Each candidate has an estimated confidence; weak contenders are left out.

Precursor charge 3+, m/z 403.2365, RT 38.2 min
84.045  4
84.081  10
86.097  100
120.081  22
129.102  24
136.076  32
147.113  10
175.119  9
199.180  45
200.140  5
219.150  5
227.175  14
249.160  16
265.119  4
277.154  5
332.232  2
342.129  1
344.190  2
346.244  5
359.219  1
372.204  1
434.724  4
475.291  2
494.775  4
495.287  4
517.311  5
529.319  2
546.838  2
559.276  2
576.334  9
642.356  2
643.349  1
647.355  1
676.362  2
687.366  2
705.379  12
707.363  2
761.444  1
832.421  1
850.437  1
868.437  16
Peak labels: 84.045 imm E-H2O; 84.081 imm K-NH3; 86.097 imm L/I; 129.102 y1-H2O; 136.076 imm Y; 147.113 y1; 199.180 a2; 200.140 int AK; 227.175 b2; 249.160 int IY-CO; 277.154 int IY; 344.190 y6-H2O 2+; 346.244 y3; 434.724 y7 2+; 475.291 y4; 576.334 y5; 687.366 y6-H2O; 705.379 y6; 850.437 y7-H2O; 868.437 y7
What it could be:
1. LLIYETEAKK	99%
Modified residues: none
Elemental formula: C56H94N12O17
Monoisotopic mass: 1206.6860 Da
Precursor error: +1.4 ppm
Backbone bonds with an ion: 7 of 9
Organism: Mus musculus
Measured neutral mass: 1206.688 Da

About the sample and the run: This one is from Mus musculus. Sample details: material: nuclear extract; extract: GFP-trap immunoprecipitate. Peptides were generated by digestion with trypsin. Spectra were acquired by HCD fragmentation; the instrument was Q Exactive HF-X.